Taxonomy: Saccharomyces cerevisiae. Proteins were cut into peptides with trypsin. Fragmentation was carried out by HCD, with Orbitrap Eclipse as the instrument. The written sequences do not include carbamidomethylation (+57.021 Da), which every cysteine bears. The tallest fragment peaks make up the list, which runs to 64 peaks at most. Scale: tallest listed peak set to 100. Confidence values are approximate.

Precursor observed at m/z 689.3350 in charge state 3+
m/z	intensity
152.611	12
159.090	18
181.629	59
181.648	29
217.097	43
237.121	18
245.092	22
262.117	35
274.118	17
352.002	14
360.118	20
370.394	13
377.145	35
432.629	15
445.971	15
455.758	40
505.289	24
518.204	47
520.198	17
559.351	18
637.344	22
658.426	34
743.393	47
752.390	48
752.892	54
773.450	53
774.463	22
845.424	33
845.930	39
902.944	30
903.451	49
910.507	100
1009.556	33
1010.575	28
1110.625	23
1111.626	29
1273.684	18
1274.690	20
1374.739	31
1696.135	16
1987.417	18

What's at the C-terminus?
Arginine (R)

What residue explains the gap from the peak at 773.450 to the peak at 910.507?
Gap 137.057: histidine (H), residue mass 137.059.

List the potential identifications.
1. FNDWETYTVHDVASLLR: very strong, 99%

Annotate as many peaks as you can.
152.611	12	unknown
159.090	18	imm(W)
181.629	59	unknown
181.648	29	unknown
217.097	43	unknown
237.121	18	unknown
245.092	22	b2-NH3
262.117	35	b2
274.118	17	unknown
352.002	14	unknown
360.118	20	b3-NH3
370.394	13	unknown
377.145	35	b3
432.629	15	unknown
445.971	15	unknown
455.758	40	y8++
505.289	24	y9++
518.204	47	unknown
520.198	17	unknown
559.351	18	y5
637.344	22	y11++
658.426	34	y6
743.393	47	y13-H2O++
752.390	48	y13++
752.892	54	y13++ isotope
773.450	53	y7
774.463	22	unknown
845.424	33	y14++
845.930	39	y14++ isotope
902.944	30	y15++
903.451	49	y15++ isotope
910.507	100	y8
1009.556	33	unknown
1010.575	28	unknown
1110.625	23	y10
1111.626	29	y10 isotope
1273.684	18	y11
1274.690	20	y11 isotope
1374.739	31	y12
1696.135	16	unknown
1987.417	18	unknown

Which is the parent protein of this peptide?
GTPase-activating protein SAC7 (SAC7, P17121), residues 198 to 214.

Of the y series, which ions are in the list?
y5, y6, y7, y8, y9, y10, y11, y12, y13, y14 and y15.